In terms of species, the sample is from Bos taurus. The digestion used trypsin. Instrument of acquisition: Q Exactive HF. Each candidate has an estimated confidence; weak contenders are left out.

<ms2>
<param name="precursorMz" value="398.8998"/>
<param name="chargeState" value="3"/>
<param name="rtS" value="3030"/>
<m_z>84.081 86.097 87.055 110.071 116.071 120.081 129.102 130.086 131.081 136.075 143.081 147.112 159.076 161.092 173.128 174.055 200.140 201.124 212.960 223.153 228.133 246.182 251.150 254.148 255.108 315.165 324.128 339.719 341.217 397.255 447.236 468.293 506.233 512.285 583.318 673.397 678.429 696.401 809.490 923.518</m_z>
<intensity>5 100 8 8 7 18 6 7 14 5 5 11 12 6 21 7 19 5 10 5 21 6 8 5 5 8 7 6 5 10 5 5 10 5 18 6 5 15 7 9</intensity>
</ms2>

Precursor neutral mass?
In daltons, 1193.678, from (m/z − 1.00728) × 3.

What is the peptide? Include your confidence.
1. ASINLLAN(+0.98)HLK (prob. 99%)

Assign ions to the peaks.
86.097 -> immonium L/I, 173.128 -> SI-CO internal, 228.133 -> IN internal, 200.140 -> IN-CO internal, 583.318 -> y5, 696.401 -> y6, 131.081 -> a2, 159.076 -> b2, 147.112 -> y1, 397.255 -> y3, 923.518 -> y8, 251.150 -> HL internal, 87.055 -> immonium N, 110.071 -> immonium H, 315.165 -> SIN internal, 324.128 -> AN(+0.98)H internal, 130.086 -> y1-NH3, 809.490 -> y7, 129.102 -> y1-H2O, 254.148 -> b3-H2O, 341.217 -> INL internal, 512.285 -> y4, 84.081 -> immonium K-NH3, 223.153 -> HL-CO internal, 201.124 -> SI internal

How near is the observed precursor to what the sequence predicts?
Taking 398.8996 as the calculated m/z, the error equals +0.6 ppm.

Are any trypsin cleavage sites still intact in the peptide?
There are none.

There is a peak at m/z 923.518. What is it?
m/z 923.518 = y8; the last 8 residues (NLLANHLK), charge 1+.